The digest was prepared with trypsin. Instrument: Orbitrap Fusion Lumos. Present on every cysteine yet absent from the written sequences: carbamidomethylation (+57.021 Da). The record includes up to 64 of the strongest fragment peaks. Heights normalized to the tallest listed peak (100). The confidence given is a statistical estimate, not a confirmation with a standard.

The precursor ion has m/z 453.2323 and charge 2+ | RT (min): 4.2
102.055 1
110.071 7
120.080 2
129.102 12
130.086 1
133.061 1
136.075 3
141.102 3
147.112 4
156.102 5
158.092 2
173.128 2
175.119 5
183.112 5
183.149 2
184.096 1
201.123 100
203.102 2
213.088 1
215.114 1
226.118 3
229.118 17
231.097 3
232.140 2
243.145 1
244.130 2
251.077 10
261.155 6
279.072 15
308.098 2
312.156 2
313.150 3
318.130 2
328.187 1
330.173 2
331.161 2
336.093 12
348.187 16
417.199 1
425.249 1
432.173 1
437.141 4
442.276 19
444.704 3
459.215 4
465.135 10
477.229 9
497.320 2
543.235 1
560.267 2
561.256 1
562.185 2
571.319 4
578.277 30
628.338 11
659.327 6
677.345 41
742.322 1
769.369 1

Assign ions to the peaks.
| m/z | ion |
|---|---|
| 147.112 | y1+ |
| 261.155 | y2+ |
| 348.187 | y3+ |
| 477.229 | y4+ |
| 578.277 | y5+ |
| 677.345 | y6+ |
| 229.118 | b2+ |
| 328.187 | b3+ |
| 129.102 | y1-H2O+ |
| 130.086 | y1-NH3+ |
| 243.145 | y2-H2O+ |
| 244.130 | y2-NH3+ |
| 330.173 | y3-H2O+ |
| 331.161 | y3-NH3+ |
| 459.215 | y4-H2O+ |
| 560.267 | y5-H2O+ |
| 742.322 | b7-NH3+ |
| 201.123 | a2+ |
| 203.102 | internal TE-CO |
| 213.088 | internal TE-H2O |
| 231.097 | internal TE |
| 318.130 | internal TES |
| 417.199 | internal VTES |
| 432.173 | internal TESN |
| 102.055 | immonium E |

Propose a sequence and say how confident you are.
DIVTESNK [very strong]